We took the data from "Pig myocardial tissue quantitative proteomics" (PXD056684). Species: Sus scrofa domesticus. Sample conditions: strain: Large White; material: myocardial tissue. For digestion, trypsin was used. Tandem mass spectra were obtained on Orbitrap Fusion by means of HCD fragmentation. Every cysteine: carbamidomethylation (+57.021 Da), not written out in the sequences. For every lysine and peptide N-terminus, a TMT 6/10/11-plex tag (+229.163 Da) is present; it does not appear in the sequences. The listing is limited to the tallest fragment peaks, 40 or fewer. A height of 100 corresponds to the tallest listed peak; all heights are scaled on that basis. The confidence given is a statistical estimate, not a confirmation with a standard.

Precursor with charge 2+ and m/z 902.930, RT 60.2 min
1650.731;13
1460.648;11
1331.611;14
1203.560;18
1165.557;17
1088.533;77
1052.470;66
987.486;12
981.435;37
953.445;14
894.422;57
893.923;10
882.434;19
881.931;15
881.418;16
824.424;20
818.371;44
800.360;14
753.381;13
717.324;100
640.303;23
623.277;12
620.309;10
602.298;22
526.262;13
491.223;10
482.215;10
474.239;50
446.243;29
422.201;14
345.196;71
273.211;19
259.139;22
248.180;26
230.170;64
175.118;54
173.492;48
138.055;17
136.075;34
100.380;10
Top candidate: DEQDTYAINSYTR (99%)
Modified residues: only the fixed ones; Formula: C74[13C]4H118N19[15N]O29; Calculated monoisotopic mass: 1803.8478 Da; Share of listed intensity explained: 81%; Bond coverage: 10 of 12; Neutral mass: 1803.845 Da; Residues whose order the peaks leave open: S10-T12
Fragment annotation: y1 (175.118), y4 (526.262), y5 (640.303), y6 (753.381), y7 (824.424), y8 (987.486), y9 (1088.533), y10 (1203.560), y11 (1331.611), y12 (1460.648), b1 (345.196), b2 (474.239), b3 (602.298), b4 (717.324), b5 (818.371), b6 (981.435), b7 (1052.470), b8 (1165.557), y2-NH3 (259.139), y3-NH3 (422.201), y5-NH3 (623.277), b5-H2O (800.360), a2 (446.243), a6 (953.445), prec-H2O++ (893.923), prec-NH3++ (894.422), imm Y (136.075), whole tag (230.170)